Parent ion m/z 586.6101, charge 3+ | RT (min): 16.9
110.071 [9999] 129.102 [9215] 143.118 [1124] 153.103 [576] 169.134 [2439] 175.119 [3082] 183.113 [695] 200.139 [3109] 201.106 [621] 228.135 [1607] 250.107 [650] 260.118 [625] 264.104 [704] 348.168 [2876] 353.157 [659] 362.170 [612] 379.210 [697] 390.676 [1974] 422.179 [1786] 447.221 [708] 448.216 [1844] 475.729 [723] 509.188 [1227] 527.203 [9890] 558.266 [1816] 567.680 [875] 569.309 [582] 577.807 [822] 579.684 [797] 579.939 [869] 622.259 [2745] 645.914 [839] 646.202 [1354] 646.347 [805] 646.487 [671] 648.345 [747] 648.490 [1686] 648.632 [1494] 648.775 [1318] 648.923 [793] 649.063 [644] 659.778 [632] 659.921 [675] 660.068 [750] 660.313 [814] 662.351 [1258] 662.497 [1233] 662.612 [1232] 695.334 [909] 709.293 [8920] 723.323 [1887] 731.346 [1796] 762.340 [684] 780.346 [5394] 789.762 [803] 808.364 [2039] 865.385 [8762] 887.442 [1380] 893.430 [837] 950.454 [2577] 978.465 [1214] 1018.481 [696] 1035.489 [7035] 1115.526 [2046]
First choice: NLGEAGTPMGVASSSSHR, 90%
Mods: none | Chemical formula: C70H116N24O27S | Monoisotopic mass: 1756.8162 Da | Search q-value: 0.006 | Source protein: HAD-superfamily hydrolase, subfamily IA, variant 3 (Amuc_1509, B2UL57) | Taxon: Akkermansia muciniphila | Neutral mass: 1756.808 Da
What each peak is:
110.071 [9999][immonium H] 129.102 [9215][?] 143.118 [1124][?] 153.103 [576][?] 169.134 [2439][?] 175.119 [3082][y1+] 183.113 [695][?] 200.139 [3109][a2+] 201.106 [621][?] 228.135 [1607][b2+] 250.107 [650][?] 260.118 [625][?] 264.104 [704][?] 348.168 [2876][?] 353.157 [659][?] 362.170 [612][?] 379.210 [697][?] 390.676 [1974][?] 422.179 [1786][?] 447.221 [708][?] 448.216 [1844][?] 475.729 [723][?] 509.188 [1227][?] 527.203 [9890][?] 558.266 [1816][y11++] 567.680 [875][?] 569.309 [582][?] 577.807 [822][?] 579.684 [797][?] 579.939 [869][?] 622.259 [2745][?] 645.914 [839][?] 646.202 [1354][?] 646.347 [805][?] 646.487 [671][?] 648.345 [747][?] 648.490 [1686][?] 648.632 [1494][?] 648.775 [1318][?] 648.923 [793][?] 649.063 [644][?] 659.778 [632][?] 659.921 [675][?] 660.068 [750][?] 660.313 [814][y6+] 662.351 [1258][?] 662.497 [1233][?] 662.612 [1232][?] 695.334 [909][?] 709.293 [8920][?] 723.323 [1887][b8-NH3+] 731.346 [1796][y7+] 762.340 [684][?] 780.346 [5394][?] 789.762 [803][?] 808.364 [2039][?] 865.385 [8762][?] 887.442 [1380][y9+] 893.430 [837][?] 950.454 [2577][?] 978.465 [1214][?] 1018.481 [696][y10+] 1035.489 [7035][?] 1115.526 [2046][y11+]

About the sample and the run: The biological source of the sample is Akkermansia muciniphila ATCC BAA-835. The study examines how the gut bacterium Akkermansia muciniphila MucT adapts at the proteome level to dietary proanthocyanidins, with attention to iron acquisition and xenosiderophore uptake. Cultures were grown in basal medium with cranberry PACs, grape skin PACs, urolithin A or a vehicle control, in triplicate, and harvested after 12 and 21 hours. Sample conditions: strain: MucT (ATCC BAA-835); material: cells; medium: basal medium; treatment: vehicle control; time: 12 h. The digesting enzyme was trypsin. Data were collected with HCD fragmentation on Orbitrap Exploris 480.